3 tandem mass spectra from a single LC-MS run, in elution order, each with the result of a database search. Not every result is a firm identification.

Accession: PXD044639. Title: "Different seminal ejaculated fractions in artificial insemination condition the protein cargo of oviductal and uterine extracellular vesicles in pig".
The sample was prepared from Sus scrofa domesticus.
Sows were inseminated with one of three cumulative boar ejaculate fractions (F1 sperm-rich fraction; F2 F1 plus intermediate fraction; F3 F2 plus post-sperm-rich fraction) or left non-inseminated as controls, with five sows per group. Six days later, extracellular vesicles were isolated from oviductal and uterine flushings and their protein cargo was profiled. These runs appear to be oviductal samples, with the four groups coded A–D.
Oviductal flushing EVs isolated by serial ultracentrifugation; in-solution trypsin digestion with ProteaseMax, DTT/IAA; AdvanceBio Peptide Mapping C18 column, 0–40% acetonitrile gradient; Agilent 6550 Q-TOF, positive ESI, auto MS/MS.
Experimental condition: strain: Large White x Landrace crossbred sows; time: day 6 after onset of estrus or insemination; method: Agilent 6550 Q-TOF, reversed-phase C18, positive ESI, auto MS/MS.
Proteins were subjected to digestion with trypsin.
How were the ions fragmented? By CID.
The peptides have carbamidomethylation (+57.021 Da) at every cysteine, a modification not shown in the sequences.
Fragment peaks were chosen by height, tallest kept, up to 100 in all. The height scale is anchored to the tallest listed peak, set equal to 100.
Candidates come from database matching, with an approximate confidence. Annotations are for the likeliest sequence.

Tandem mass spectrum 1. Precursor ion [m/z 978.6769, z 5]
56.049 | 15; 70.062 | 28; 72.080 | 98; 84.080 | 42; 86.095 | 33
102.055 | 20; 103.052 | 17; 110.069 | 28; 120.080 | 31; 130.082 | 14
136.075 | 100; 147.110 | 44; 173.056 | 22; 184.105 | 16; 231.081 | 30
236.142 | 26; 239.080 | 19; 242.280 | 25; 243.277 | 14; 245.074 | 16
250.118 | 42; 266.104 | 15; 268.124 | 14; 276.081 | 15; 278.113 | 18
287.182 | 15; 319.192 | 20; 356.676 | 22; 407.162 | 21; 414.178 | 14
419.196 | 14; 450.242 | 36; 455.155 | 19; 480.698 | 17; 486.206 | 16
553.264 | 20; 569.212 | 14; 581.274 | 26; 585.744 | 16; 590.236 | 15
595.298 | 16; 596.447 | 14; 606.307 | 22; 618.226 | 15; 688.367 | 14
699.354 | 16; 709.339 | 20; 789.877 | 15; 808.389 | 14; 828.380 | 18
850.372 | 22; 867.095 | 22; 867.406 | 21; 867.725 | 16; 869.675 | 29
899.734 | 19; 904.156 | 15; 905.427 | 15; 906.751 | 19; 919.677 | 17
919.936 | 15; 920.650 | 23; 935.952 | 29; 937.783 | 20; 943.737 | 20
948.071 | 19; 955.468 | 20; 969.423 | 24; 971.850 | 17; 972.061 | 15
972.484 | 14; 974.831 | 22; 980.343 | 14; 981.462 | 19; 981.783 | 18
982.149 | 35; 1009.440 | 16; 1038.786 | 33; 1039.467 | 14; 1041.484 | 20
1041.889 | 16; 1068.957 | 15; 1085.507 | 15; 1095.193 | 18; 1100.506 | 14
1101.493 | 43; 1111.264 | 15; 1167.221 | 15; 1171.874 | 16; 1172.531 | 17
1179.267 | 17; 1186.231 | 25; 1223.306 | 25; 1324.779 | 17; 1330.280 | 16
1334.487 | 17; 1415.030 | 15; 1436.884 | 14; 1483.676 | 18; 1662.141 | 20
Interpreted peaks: no assignments
Rank 1: not identified

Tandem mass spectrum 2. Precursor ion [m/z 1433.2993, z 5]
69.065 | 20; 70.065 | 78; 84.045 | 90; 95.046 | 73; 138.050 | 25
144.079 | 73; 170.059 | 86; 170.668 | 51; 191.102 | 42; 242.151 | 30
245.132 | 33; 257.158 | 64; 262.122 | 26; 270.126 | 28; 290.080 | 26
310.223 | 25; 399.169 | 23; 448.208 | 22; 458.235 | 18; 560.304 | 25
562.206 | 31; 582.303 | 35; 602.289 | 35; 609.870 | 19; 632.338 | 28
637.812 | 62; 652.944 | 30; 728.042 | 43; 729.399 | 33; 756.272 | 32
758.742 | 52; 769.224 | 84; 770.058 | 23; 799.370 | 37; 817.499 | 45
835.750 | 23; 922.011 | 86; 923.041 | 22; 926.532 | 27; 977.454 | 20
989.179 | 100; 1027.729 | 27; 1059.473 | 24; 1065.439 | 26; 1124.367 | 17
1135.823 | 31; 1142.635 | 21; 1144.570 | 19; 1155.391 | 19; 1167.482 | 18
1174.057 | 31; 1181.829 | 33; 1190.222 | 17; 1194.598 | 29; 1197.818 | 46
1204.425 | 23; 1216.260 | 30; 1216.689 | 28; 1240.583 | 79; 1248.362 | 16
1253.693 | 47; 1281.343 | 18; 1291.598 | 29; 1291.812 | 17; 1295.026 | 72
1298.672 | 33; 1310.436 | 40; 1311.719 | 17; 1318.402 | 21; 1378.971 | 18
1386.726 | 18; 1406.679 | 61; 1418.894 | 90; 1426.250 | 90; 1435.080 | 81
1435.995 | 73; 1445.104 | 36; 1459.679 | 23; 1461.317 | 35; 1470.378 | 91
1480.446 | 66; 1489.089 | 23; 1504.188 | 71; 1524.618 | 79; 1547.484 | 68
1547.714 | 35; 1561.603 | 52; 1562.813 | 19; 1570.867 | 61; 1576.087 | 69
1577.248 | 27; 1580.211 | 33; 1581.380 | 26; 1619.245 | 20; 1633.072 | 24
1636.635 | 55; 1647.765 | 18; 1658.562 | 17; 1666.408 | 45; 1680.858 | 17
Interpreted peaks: no assignments
Rank 1: unassigned

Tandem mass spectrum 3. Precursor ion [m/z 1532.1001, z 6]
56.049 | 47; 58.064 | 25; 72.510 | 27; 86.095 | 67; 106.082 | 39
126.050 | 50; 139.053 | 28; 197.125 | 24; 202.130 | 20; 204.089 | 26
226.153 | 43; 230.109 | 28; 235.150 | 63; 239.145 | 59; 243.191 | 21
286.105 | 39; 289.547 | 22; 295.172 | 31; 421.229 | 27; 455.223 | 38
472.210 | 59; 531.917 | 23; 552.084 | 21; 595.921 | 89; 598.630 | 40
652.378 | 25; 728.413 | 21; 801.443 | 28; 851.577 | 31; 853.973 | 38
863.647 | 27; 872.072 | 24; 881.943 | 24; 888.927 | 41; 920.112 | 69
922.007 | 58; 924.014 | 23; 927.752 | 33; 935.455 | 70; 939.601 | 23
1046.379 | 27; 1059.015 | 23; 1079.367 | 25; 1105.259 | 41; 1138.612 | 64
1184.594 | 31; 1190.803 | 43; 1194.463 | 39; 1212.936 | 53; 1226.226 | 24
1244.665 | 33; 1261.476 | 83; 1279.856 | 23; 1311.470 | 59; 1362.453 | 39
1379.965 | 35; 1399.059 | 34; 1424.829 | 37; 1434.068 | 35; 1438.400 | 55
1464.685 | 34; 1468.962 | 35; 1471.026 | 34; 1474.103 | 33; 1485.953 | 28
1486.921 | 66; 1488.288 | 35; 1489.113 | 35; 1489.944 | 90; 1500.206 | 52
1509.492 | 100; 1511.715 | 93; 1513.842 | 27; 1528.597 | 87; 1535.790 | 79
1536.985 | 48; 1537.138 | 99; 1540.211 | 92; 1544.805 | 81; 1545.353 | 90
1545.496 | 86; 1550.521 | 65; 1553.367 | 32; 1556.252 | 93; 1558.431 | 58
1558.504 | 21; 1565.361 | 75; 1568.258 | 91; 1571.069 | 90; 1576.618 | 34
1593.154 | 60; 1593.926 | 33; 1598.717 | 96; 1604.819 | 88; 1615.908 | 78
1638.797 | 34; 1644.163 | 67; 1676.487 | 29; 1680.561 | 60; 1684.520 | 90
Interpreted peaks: no assignments
Rank 1: not identified